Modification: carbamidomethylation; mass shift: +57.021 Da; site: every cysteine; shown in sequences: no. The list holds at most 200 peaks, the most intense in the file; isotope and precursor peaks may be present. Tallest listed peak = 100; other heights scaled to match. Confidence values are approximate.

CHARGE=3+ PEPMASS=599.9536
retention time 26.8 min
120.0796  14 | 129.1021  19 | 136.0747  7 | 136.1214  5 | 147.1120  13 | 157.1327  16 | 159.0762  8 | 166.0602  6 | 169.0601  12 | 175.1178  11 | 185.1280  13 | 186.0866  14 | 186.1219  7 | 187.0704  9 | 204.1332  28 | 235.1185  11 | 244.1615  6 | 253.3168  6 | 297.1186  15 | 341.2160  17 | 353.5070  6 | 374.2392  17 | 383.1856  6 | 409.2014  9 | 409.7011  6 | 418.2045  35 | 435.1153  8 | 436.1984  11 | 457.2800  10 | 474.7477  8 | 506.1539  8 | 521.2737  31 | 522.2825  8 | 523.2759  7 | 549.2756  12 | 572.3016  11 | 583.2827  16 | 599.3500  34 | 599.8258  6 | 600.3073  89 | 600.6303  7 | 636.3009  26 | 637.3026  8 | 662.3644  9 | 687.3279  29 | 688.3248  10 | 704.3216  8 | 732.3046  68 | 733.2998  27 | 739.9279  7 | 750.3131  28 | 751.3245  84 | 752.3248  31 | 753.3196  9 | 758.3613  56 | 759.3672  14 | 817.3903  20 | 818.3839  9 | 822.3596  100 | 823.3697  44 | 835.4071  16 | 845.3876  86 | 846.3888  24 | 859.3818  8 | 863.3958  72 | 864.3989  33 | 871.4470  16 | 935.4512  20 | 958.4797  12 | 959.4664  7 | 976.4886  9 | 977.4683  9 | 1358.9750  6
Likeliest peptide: EGQPHSGGILADDM(ox)GLGK
Posterior probability: 99%
Molecular formula: C74H120N22O28S | Calculated mass: 1796.8363 Da | Cleavages seen: 10 of 17 | From protein: Transcription termination factor 2 (CELE_T23H2.3, P91494) | Residues: 387-404 | Species: Caenorhabditis elegans
Peak identities: 822.3596 (y8); 845.3876 (b9-H2O); 751.3245 (y7); 863.3958 (b9); 732.3046 (b8-H2O); 758.3613 (y8-CH4SO); 823.3697 (y8 13C); 864.3989 (b9 13C); 752.3248 (y7 13C); 521.2737 (y5); 687.3279 (y7-CH4SO); 750.3131 (b8); 204.1332 (y2); 636.3009 (y6); 846.3888 (b9-H2O 13C); 935.4512 (y9); 129.1021 (y1-H2O); 341.2160 (int GGIL); 374.2392 (y4); 157.1327 (int LA-CO); 835.4071 (a9); 871.4470 (y9-CH4SO); 297.1186 (b3-H2O); 186.0866 (int GQ); 759.3672 (y8-CH4SO 13C); 147.1120 (y1); 185.1280 (int LA); 169.0601 (b2-H2O); 958.4797 (b10-H2O); 549.2756 (int PHSGGI); 572.3016 (y6-CH4SO); 235.1185 (int PH); 688.3248 (y7-CH4SO 13C); 976.4886 (b10); 187.0704 (b2); 637.3026 (y6 13C); 435.1153 (int DDM(ox)G); 159.0762 (a2); 186.1219 (y2-H2O)

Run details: Organism(s): Caenorhabditis elegans. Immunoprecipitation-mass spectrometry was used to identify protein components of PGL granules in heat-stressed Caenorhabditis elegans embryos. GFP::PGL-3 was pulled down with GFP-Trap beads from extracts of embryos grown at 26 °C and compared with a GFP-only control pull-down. The proteins underwent trypsin digestion. For these measurements the instrument was Orbitrap Exploris 480 and fragmentation was done by HCD.